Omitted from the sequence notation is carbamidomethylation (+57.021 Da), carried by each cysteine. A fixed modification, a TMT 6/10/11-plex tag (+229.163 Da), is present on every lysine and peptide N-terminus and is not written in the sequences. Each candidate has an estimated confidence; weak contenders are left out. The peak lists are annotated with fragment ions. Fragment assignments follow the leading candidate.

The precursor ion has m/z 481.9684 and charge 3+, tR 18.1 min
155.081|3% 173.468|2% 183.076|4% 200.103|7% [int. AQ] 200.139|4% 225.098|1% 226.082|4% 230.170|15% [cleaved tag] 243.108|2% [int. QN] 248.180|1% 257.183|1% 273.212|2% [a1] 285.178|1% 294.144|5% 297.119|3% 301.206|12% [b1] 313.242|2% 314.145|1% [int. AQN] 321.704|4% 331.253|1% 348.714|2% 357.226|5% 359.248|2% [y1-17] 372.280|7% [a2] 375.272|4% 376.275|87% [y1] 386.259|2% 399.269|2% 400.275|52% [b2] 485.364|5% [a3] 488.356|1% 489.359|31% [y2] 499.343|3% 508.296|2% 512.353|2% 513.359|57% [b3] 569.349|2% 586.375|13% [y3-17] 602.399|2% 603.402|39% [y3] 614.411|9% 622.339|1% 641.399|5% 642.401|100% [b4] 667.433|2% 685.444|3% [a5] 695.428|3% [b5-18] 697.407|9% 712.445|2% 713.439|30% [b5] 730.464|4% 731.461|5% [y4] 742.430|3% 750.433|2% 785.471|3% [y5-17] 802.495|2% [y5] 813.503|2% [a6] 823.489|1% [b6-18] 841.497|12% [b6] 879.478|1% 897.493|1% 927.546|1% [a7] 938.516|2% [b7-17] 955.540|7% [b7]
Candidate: AVIEAQNIK (99%)
PTMs: only the fixed ones
Calculated mass: 1442.8863 Da
Precursor mass error: -2.0 ppm
Precursor neutral mass: 1442.883 Da

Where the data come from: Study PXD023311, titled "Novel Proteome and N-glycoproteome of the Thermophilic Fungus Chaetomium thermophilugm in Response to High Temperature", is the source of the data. Species sampled: Thermochaetoides thermophila. The proteins underwent trypsin digestion. How were the spectra acquired? On Q Exactive Plus, using HCD.